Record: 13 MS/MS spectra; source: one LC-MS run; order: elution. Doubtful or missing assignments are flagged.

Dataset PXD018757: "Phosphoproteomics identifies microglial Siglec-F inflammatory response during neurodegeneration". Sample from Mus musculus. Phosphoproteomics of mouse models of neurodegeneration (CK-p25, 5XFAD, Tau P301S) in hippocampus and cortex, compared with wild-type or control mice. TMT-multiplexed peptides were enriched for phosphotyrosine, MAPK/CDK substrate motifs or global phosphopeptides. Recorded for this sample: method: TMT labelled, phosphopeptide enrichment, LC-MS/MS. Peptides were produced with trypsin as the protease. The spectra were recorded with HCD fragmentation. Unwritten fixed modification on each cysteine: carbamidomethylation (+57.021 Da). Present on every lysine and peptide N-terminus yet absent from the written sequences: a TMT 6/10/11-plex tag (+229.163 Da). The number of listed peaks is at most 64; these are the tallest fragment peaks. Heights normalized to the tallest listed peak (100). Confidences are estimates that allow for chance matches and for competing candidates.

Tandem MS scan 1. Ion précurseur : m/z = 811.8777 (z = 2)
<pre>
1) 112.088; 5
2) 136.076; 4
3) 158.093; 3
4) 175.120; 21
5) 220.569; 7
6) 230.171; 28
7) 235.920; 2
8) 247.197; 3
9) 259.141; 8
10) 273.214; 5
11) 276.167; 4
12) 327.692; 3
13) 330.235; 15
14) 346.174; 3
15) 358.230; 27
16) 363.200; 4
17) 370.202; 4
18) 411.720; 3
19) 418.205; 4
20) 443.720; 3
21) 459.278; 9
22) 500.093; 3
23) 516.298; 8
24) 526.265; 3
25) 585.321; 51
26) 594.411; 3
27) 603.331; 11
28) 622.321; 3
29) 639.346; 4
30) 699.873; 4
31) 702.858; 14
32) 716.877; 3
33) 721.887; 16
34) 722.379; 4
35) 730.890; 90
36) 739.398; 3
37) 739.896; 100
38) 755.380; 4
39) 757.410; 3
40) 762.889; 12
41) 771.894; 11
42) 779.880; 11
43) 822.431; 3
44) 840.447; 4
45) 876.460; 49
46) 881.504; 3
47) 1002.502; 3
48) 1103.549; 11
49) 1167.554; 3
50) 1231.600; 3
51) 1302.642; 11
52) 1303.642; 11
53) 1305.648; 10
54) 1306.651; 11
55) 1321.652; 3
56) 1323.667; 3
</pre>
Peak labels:
  175.120 y1 +R
  276.167 y2 +T
  363.200 y3 +S
  526.265 y4 +Y
  639.346 y5 +I
  358.230 b1 +Q
  459.278 b2 +T
  516.298 b3 +G
  158.093 y1-NH3
  259.141 y2-NH3
  346.174 y3-NH3
  622.321 y5-NH3
  876.460 y8-CH4SO
  1167.554 y11-H3PO4
  585.321 b4-H3PO4
  739.398 b6-H3PO4
  330.235 a1
  762.889 prec-H3PO4^2
  779.880 prec-CH4SO^2
  112.088 immonium R-NH3
  136.076 immonium Y
  230.171 tag ion
Peptide matches: {"QTGS[+79.9663]PGM[+15.9949]IYSTR": "firm"}
Bonds covered: 8 of 11
Source protein: Voltage-gated potassium channel subunit beta-2 (Kcnab2, P62482)
Protein positions: 17-28

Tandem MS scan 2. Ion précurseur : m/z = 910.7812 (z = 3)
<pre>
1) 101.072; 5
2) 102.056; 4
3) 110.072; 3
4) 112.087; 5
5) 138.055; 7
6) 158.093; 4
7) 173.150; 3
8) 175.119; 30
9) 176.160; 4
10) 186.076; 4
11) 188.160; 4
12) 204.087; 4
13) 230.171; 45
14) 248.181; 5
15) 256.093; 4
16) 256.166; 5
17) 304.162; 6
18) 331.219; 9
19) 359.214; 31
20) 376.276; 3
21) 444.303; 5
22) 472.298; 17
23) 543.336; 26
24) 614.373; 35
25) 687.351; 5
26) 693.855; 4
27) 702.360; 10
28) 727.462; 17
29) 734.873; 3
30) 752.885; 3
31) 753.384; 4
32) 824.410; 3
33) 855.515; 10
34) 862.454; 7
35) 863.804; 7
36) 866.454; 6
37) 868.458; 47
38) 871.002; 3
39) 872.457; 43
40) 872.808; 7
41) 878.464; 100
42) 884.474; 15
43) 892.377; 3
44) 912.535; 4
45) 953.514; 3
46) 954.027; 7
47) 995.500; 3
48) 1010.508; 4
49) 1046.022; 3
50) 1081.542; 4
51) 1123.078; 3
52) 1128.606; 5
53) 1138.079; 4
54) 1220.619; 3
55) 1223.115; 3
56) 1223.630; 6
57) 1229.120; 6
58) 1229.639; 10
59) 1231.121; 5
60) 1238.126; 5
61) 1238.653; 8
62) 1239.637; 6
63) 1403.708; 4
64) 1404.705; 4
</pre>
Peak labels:
  175.119 y1 +R
  304.162 y2 +E
  359.214 b1 +E
  472.298 b2 +L
  543.336 b3 +A
  614.373 b4 +A
  727.462 b5 +L
  855.515 b6 +Q
  912.535 b7 +G
  1128.606 b9 +SE
  871.002 b13^2
  158.093 y1-NH3
  892.377 y10-H3PO4
  1403.708 y13-H3PO4
  702.360 y13-H3PO4^2
  752.885 y14-H3PO4^2
  331.219 a1
  444.303 a2
  256.166 int. LAA
  101.072 immonium Q
  102.056 immonium E
  112.087 immonium R-NH3
  230.171 tag ion
  753.384 y14-H3PO4^2 M+1
  1404.705 y13-H3PO4 M+1
Peptide matches: {"ELAALQGSETPGKGGGS[+79.9663]SSSSER": "speculative", "ELAALQGSETPGKGGGSS[+79.9663]SSSER": "speculative", "ELAALQGSETPGKGGGSSS[+79.9663]SSER": "speculative", "ELAALQGSETPGKGGGSSSSS[+79.9663]ER": "speculative"}
Source protein: Muscarinic acetylcholine receptor M1 (Chrm1, P12657)
Protein positions: 221-243

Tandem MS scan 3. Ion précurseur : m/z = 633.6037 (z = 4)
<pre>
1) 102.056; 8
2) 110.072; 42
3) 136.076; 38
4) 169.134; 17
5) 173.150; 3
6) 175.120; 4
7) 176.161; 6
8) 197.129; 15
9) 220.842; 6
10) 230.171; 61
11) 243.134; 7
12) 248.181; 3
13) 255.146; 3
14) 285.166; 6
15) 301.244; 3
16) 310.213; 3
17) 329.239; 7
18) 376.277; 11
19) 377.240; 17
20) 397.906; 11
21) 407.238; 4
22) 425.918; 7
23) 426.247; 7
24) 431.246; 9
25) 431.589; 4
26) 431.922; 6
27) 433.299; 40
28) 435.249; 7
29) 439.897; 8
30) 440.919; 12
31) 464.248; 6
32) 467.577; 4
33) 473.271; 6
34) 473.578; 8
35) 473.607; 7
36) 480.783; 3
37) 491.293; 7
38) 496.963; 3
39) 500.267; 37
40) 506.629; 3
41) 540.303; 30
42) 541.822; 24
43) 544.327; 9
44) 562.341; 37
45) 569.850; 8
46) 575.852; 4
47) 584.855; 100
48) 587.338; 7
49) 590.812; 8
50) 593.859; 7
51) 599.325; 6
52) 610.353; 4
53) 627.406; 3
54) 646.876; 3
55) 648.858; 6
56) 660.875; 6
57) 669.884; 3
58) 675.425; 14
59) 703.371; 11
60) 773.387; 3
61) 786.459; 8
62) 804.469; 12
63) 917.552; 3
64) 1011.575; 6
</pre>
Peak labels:
  376.277 y1 +K
  433.299 y2 +G
  562.341 y3 +E
  675.425 y4 +L
  804.469 y5 +E
  917.552 y6 +L
  431.246 b2 +SN
  590.812 b6^2
  439.897 b7^3 +H
  473.578 b8^3 +T
  544.327 y3-H2O
  786.459 y5-H2O
  500.267 b3-H3PO4
  541.822 b6-H3PO4^2
  610.353 b7-H3PO4^2
  660.875 b8-H3PO4^2
  310.213 int. PVL
  102.056 immonium E
  110.072 immonium H
  230.171 tag ion
Peptide matches: {"SNS[+79.9663]PQKHTPVLELEGK": "firm"}
Bonds covered: 10 of 15
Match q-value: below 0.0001
Source protein: Adenylyl cyclase-associated protein 2 (Cap2, Q9CYT6)
Protein positions: 314-329

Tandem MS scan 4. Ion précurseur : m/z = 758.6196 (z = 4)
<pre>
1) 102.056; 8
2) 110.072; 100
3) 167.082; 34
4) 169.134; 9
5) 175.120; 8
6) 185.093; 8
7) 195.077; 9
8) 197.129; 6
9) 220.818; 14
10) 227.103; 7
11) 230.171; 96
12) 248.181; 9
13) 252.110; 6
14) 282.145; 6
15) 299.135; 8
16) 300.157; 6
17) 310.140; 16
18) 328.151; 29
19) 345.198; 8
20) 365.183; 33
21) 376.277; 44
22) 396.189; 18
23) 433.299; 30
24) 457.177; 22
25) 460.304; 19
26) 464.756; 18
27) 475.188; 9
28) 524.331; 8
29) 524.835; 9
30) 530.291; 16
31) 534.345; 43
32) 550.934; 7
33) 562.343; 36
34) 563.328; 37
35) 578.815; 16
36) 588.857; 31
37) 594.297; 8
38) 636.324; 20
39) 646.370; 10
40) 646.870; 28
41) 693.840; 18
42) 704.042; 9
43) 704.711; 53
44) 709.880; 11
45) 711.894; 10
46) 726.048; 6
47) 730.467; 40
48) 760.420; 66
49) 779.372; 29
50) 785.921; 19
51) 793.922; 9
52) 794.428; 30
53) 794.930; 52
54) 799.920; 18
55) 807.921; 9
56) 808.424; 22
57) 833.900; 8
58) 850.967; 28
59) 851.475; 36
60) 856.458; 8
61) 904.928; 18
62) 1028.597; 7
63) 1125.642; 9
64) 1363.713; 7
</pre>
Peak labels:
  376.277 y1 +K
  433.299 y2 +G
  534.345 y3 +T
  730.467 y5 +PV
  1028.597 y8 +PSN
  1125.642 y9 +P
  563.328 y9^2
  345.198 b1 +D
  464.756 b7-H3PO4^2
  578.815 b9-H3PO4^2
  636.324 b10-H3PO4^2
  693.840 b11-H3PO4^2
  779.372 b13-H3PO4^2
  904.928 b15-H3PO4^2
  282.145 int. PPS
  299.135 int. PSN
  396.189 int. NPPS
  110.072 immonium H
  230.171 tag ion
Peptide matches: {"DGS[+79.9663]TRLSLDDDGNHNPPSNPVTGK": "tentative", "DGST[+79.9663]RLSLDDDGNHNPPSNPVTGK": "speculative", "DGSTRLS[+79.9663]LDDDGNHNPPSNPVTGK": "speculative"}
Source protein: Bridge-like lipid transfer protein family member 3B (Bltp3b, A2RSJ4)
Protein positions: 1014-1037

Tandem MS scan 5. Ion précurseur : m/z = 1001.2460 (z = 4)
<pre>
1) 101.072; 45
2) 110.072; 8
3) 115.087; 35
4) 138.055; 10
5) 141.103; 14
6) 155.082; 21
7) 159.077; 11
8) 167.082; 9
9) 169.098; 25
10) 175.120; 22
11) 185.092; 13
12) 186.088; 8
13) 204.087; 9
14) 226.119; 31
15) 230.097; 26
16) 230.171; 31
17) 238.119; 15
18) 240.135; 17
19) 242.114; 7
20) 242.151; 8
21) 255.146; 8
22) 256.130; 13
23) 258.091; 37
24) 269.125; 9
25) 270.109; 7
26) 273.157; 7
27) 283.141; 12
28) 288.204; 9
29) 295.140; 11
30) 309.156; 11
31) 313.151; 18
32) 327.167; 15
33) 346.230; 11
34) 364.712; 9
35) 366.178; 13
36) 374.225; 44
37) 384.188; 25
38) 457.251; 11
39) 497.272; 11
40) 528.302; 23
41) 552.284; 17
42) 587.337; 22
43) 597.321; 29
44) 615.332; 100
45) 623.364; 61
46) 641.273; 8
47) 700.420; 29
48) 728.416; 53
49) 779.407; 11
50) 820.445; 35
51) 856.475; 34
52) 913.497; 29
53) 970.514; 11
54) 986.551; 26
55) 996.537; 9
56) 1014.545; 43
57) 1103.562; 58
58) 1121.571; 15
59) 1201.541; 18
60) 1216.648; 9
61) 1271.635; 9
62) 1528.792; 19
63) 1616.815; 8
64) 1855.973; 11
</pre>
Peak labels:
  175.120 y1 +R
  288.204 y2 +L
  623.364 y5 +PHT
  1201.541 y10
  374.225 b2 +GS
  528.302 b4 +PG
  615.332 b5 +S
  728.416 b6 +I
  856.475 b7 +Q
  913.497 b8 +G
  1014.545 b9 +T
  1271.635 b11 +PC
  255.146 y4-NH3^2
  820.445 y7-H3PO4
  1103.562 y10-H3PO4
  552.284 y10-H3PO4^2
  1216.648 y11-H3PO4
  1528.792 y14-H3PO4
  597.321 b5-H2O
  996.537 b9-H2O
  346.230 a2
  587.337 a5
  700.420 a6
  986.551 a9
  141.103 int. PA-CO
  155.082 int. PG
  159.077 int. GT
  167.082 int. SP-H2O
  169.098 int. PA
  185.092 int. SP
  186.088 int. QG
  226.119 int. PQ
  230.097 int. PC-CO
  238.119 int. GTP-H2O
  240.135 int. PAA
  242.114 int. SPG
  242.151 int. IQ
  256.130 int. GTP
  258.091 int. PC
  283.141 int. GPQ
  295.140 int. PSQ-H2O
  313.151 int. PSQ
  327.167 int. PAAS
  384.188 int. QGTP
  497.272 int. PGTQL
  641.273 int. PCPGTQ
  101.072 immonium Q
  110.072 immonium H
  230.171 tag ion
Peptide matches: {"GSPGSIQGTPCPGTQLGPQPAASPSQLPADQS[+79.9663]PHTLR": "good"}
Bonds covered: 12 of 36
Source protein: Rho GTPase-activating protein 44 (Arhgap44, Q5SSM3)
Protein positions: 605-641

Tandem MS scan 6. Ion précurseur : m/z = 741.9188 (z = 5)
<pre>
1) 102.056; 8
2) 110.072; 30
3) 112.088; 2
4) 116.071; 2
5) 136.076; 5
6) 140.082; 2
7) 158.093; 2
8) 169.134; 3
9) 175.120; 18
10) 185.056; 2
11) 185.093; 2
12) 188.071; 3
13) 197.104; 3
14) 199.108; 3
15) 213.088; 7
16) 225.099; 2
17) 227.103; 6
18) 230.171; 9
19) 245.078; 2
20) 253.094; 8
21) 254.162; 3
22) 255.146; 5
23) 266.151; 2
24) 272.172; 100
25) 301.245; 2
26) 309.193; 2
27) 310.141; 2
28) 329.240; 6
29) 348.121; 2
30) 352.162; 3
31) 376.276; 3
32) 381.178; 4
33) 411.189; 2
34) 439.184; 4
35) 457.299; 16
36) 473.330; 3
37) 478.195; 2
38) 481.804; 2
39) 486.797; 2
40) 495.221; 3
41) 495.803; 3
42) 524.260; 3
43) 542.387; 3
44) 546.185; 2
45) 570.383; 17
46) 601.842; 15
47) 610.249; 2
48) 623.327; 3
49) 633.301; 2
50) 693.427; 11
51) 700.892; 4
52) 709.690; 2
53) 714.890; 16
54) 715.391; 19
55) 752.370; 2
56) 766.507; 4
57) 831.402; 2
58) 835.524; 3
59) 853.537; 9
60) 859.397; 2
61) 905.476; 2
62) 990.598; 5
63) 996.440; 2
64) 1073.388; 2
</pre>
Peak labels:
  175.120 y1 +R
  272.172 y2 +P
  524.260 y4 +HD
  623.327 y5 +V
  752.370 y6 +E
  996.440 y8 +DE
  329.240 b1 +V
  457.299 b2 +Q
  570.383 b3 +I
  766.507 b5 +PV
  853.537 b6 +S
  990.598 b7 +H
  495.803 b7^2
  601.842 b9^2 +PD
  714.890 b11^2 +PE
  158.093 y1-NH3
  254.162 y2-H2O
  255.146 y2-NH3
  835.524 b6-H2O
  486.797 b7-H2O^2
  301.245 a1
  542.387 a3
  185.093 int. PD-CO
  197.104 int. SH-CO
  199.108 int. PE-CO
  213.088 int. PD
  225.099 int. SH
  227.103 int. PE
  245.078 int. ED
  253.094 int. HD
  310.141 int. PDP
  352.162 int. VHD
  439.184 int. PDPE
  495.221 int. EEVH
  633.301 int. PVSHPD
  102.056 immonium E
  110.072 immonium H
  112.088 immonium R-NH3
  136.076 immonium Y
  230.171 tag ion
  715.391 b11^2 M+1
Peptide matches: {"VQIPVSHPDPEPVS[+79.9663]DNEDDSY[+79.9663]DEEVHDPR": "tentative", "VQIPVSHPDPEPVSDNEDDS[+79.9663]Y[+79.9663]DEEVHDPR": "speculative", "VQIPVSHPDPEPVS[+79.9663]DNEDDS[+79.9663]YDEEVHDPR": "speculative"}
Source protein: Tight junction protein 1 (Tjp1, P39447)
Protein positions: 112-140

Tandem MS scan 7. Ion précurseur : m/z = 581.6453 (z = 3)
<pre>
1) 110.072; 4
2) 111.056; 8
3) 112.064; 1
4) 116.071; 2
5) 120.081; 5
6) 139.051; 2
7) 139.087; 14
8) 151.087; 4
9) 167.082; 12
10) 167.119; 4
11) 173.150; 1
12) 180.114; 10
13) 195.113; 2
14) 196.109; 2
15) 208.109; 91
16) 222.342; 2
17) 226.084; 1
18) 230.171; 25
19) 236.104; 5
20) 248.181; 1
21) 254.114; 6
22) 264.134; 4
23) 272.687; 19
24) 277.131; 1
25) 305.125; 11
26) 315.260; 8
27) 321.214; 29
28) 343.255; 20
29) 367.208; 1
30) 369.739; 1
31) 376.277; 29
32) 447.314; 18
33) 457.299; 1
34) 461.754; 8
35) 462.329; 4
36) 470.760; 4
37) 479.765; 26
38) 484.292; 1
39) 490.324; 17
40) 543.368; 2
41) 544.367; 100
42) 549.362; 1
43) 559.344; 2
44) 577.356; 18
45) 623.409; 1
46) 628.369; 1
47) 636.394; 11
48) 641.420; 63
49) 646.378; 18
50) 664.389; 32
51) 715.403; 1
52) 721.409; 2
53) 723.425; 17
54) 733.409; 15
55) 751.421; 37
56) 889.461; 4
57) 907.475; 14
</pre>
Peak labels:
  376.277 y1 +K
  447.314 y2 +A
  544.367 y3 +P
  272.687 y3^2
  641.420 y4 +P
  321.214 y4^2
  369.739 y5^2 +P
  343.255 b1 +L
  490.324 b2 +F
  577.356 b3 +S
  664.389 b4 +S
  751.421 b5 +S
  623.409 y4-H2O
  559.344 b3-H2O
  646.378 b4-H2O
  733.409 b5-H2O
  907.475 b7-H3PO4
  315.260 a1
  462.329 a2
  549.362 a3
  636.394 a4
  723.425 a5
  167.119 int. PP-CO
  195.113 int. PP
  120.081 immonium F
  230.171 tag ion
Peptide matches: {"LFSSSSS[+79.9663]PPPAK": "good"}
Bonds covered: 10 of 11
Source protein: C-Jun-amino-terminal kinase-interacting protein 3 (Mapk8ip3, Q9ESN9)
Protein positions: 580-591

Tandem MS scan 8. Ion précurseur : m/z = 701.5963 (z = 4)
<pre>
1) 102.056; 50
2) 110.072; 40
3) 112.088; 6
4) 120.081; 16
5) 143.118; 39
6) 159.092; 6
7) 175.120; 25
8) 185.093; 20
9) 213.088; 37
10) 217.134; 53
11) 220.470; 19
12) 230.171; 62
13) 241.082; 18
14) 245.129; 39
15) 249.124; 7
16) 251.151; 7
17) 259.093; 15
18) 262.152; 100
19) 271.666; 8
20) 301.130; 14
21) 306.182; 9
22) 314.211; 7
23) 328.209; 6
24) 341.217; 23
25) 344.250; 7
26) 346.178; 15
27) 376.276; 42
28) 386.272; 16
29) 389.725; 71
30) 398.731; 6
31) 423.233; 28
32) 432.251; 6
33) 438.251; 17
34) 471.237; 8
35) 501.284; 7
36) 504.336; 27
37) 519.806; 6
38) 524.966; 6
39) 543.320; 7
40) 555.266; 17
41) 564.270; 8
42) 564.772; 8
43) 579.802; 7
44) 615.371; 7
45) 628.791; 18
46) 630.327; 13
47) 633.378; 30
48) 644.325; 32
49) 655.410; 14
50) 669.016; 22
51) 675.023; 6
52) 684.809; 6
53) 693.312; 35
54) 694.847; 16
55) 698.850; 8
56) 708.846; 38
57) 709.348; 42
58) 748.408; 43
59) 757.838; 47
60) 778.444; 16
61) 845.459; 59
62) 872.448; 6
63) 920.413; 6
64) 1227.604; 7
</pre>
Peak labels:
  376.276 y1 +K
  504.336 y2 +Q
  633.378 y3 +E
  748.408 y4 +D
  845.459 y5 +P
  423.233 y5^2
  386.272 b1 +R
  564.270 b8^2
  628.791 b9^2 +E
  693.312 b10^2 +E
  757.838 b11^2 +E
  615.371 y3-H2O
  271.666 b3-H3PO4^2
  655.410 b4-H3PO4
  328.209 b4-H3PO4^2
  555.266 b8-H2O^2
  579.802 b9-H3PO4^2
  644.325 b10-H3PO4^2
  708.846 b11-H3PO4^2
  346.178 int. PFT
  102.056 immonium E
  112.088 immonium R-NH3
  120.081 immonium F
  230.171 tag ion
  564.772 b8^2 M+1
  709.348 b11-H3PO4^2 M+1
Peptide matches: {"RSS[+79.9663]ISGTEEEEVPFTPDEQK": "tentative", "RS[+79.9663]SISGTEEEEVPFTPDEQK": "speculative"}

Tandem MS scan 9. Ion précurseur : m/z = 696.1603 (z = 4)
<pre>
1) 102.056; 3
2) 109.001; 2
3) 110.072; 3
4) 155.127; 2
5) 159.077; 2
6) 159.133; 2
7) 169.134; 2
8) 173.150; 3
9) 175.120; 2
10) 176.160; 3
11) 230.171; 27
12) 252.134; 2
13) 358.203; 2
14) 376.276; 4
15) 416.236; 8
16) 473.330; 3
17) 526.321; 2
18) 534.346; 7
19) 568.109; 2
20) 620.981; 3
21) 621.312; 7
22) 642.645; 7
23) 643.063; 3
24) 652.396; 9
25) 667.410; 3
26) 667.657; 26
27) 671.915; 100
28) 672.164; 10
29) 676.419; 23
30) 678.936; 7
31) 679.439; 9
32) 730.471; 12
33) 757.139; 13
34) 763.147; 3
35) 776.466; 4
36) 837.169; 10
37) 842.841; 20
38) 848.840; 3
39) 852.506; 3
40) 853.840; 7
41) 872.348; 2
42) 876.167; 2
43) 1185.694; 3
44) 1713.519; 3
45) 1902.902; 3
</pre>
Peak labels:
  376.276 y1 +K
  534.346 y3 +AS
  730.471 y5 +PV
  678.936 y9^2
  416.236 b2 +AD
  102.056 immonium E
  230.171 tag ion
  679.439 y9^2 M+1
Peptide matches: {"ADSRES[+79.9663]LKPATKPVASK": "tentative", "ADS[+79.9663]RESLKPATKPVASK": "speculative"}
Source protein: Microtubule-associated protein 1B (Map1b, P14873)
Protein positions: 539-555

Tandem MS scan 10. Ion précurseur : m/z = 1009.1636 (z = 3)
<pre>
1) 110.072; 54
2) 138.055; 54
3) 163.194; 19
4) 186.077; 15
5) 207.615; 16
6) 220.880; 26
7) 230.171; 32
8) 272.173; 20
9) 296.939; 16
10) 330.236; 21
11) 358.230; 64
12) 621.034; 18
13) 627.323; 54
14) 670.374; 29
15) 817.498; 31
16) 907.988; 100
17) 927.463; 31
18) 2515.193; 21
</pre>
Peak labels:
  272.173 y2 +PR
  627.323 y6
  927.463 y10
  358.230 b1 +Q
  670.374 b4 +PSQ
  330.236 a1
  110.072 immonium H
  230.171 tag ion
Peptide matches: {"QPSQPTTS[+79.9663]QSLGQLQAHAASAPGSNPR": "speculative", "QPSQPTTSQS[+79.9663]LGQLQAHAASAPGSNPR": "speculative", "QPSQPT[+79.9663]TSQSLGQLQAHAASAPGSNPR": "speculative", "QPSQPTT[+79.9663]SQSLGQLQAHAASAPGSNPR": "speculative"}

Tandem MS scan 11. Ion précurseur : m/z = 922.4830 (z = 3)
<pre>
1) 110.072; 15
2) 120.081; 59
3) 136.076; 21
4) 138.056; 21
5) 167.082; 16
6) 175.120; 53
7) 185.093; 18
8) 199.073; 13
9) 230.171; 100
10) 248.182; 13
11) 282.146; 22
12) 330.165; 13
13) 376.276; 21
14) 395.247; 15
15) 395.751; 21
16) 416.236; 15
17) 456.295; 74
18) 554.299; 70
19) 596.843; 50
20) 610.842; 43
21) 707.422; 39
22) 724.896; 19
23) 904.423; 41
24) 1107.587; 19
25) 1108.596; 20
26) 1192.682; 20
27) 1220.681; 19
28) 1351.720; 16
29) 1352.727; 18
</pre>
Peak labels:
  175.120 y1 +R
  456.295 y4 +PLA
  395.247 b3^2 +KSD
  1107.587 b6 +CTG
  554.299 b6^2
  1220.681 b7 +L
  610.842 b7^2
  707.422 y7-H3PO4
  1192.682 a7
  282.146 int. PPS
  230.171 tag ion
  1108.596 b6 M+1
Peptide matches: {"KSDCTGLPPSMLTNPAT[+79.9663]PLAR": "good"}
Bonds covered: 5 of 20
Source protein: PiggyBac transposable element-derived protein 5 (Pgbd5, D3YZI9)
Protein positions: 369-389

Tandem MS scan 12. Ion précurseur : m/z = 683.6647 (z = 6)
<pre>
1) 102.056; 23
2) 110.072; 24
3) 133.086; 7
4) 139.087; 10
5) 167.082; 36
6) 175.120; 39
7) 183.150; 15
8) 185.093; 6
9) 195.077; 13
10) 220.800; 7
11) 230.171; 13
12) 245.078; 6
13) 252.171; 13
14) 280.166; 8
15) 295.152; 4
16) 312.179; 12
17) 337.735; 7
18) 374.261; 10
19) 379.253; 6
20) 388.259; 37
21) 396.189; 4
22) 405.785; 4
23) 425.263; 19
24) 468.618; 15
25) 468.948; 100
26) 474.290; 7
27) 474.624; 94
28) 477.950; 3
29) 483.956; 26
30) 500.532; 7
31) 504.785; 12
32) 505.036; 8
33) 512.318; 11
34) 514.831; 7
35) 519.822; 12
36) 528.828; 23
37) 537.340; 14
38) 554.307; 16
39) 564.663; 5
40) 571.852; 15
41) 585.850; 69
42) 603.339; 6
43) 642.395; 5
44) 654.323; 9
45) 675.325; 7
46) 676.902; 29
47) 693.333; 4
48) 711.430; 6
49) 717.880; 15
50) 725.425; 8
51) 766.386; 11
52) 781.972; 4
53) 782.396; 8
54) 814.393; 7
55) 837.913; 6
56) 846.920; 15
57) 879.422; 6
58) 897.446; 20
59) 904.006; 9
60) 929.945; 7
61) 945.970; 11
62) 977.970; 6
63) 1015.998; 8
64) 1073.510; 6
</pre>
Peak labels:
  175.120 y1 +R
  312.179 y2 +H
  425.263 y3 +L
  554.307 y4 +E
  693.333 y11^2
  814.393 y13^2 +EL
  977.970 y16^2 +PTE
  337.735 b2^2 +SK
  388.259 b3^2 +T
  528.828 b6^2 +PPS
  585.850 b7^2 +N
  642.395 b8^2 +L
  295.152 y2-NH3
  766.386 y6-CH4SO
  782.396 y13-CH4SO^2
  945.970 y16-CH4SO^2
  379.253 b3-H2O^2
  519.822 b6-H2O^2
  676.902 b9-H3PO4^2
  725.425 b10-H3PO4^2
  781.972 b11-H3PO4^2
  904.006 b13-H3PO4^2
  396.189 int. PPSN
  102.056 immonium E
  110.072 immonium H
  230.171 tag ion
Peptide matches: {"SKTPPSNLS[+79.9663]PIEDAS[+79.9663]PTEELRQAAEM[+15.9949]EELHR": "good", "SKT[+79.9663]PPSNLSPIEDAS[+79.9663]PTEELRQAAEM[+15.9949]EELHR": "speculative"}
Bonds covered: 12 of 30
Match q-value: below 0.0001
Source protein: Protein bassoon (Bsn, O88737)
Protein positions: 1100-1130

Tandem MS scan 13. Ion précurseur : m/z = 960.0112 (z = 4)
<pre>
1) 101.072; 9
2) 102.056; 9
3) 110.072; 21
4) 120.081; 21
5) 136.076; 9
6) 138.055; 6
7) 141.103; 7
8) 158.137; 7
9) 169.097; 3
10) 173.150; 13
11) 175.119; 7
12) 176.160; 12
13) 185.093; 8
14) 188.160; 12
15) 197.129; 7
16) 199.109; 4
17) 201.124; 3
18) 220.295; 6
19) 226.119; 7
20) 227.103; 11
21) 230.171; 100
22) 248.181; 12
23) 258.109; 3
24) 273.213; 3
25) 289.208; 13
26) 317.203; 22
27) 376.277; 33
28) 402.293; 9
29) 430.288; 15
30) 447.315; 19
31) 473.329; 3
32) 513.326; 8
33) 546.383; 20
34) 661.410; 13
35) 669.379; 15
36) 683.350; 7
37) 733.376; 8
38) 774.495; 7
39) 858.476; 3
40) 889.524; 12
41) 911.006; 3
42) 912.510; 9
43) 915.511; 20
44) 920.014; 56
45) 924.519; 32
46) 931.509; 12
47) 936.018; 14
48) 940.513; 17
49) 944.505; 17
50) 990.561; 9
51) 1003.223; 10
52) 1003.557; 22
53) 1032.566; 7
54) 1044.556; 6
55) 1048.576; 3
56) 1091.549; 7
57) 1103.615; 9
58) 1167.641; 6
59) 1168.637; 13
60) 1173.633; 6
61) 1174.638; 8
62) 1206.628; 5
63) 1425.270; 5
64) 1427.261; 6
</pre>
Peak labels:
  376.277 y1 +K
  447.315 y2 +A
  546.383 y3 +V
  661.410 y4 +D
  774.495 y5 +I
  1103.615 y8 +AEE
  317.203 b1 +S
  430.288 b2 +L
  513.326 b3-CH4SO
  733.376 b5-H3PO4
  289.208 a1
  402.293 a2
  102.056 immonium E
  120.081 immonium F
  230.171 tag ion
Peptide matches: {"SLM[+15.9949]SS[+79.9663]PEDLTKDFEELKAEEIDVAK": "tentative", "SLM[+15.9949]S[+79.9663]SPEDLTKDFEELKAEEIDVAK": "speculative"}
Source protein: Microtubule-associated protein 1B (Map1b, P14873)
Protein positions: 825-849